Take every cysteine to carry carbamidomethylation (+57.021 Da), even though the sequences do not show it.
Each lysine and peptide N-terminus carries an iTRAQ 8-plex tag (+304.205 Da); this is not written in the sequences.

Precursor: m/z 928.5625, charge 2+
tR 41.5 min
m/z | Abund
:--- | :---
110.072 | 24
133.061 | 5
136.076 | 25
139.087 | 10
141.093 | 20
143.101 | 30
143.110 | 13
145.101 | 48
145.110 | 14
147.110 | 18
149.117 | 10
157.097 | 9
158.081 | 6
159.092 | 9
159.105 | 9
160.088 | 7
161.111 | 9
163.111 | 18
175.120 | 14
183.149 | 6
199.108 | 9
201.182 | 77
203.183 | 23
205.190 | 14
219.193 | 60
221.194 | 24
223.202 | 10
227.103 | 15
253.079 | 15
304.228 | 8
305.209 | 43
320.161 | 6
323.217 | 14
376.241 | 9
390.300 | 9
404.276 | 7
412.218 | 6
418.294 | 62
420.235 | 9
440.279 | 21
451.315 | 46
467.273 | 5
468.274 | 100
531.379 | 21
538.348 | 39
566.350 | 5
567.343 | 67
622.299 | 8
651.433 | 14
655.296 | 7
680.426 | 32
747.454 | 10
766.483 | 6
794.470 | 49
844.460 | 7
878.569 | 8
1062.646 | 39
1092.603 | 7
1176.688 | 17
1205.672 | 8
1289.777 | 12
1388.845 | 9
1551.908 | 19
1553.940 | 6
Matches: {"YVINPSGGLISK": "99%"}
Modified residues: only the fixed ones; Matched intensity: 39%; Stretches of unproven order: P5-S6
Ions assigned: immonium Y 136.08, int. INPS 412.22, a1 440.28, y1 451.32, b1 468.27, y2 538.35, b2 567.34, y3 651.43, b3 680.43, b4 794.47, y6 878.57, y8 1062.65, b8 1092.60, y9 1176.69, b9 1205.67, y10 1289.78, y11 1388.85

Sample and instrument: The sample analysed here came from Penaeus vannamei. Conditions of this sample: material: hepatopancreas; treatment: white spot syndrome virus infection; time: 12 h post infection. Proteins were subjected to digestion with trypsin. For these measurements the instrument was Q Exactive HF.